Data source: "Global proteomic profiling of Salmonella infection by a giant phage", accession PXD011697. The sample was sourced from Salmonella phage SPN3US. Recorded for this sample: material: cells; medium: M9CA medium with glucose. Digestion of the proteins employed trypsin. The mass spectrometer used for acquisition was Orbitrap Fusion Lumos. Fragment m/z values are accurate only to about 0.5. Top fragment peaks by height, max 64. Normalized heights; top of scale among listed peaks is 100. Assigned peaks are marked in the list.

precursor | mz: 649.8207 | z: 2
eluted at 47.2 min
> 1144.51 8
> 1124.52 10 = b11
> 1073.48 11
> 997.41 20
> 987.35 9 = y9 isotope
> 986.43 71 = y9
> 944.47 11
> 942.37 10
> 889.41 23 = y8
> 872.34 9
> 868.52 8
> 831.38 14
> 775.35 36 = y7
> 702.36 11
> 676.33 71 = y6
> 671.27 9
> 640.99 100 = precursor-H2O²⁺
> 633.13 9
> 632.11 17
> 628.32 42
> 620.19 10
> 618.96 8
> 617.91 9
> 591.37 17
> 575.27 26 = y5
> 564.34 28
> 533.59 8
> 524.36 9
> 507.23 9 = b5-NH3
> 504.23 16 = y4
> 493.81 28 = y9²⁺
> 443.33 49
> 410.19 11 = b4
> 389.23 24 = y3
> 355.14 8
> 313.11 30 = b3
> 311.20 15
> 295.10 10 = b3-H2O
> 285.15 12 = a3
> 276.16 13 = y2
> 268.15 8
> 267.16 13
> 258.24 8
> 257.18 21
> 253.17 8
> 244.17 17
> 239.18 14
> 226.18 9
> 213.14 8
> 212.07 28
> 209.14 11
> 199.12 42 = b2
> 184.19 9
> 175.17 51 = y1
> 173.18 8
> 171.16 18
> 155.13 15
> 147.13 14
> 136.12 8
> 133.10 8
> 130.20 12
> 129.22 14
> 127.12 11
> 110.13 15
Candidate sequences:
1. (+26)-DGNPNVTADITR, 80%
Measured neutral mass: 1297.627 Da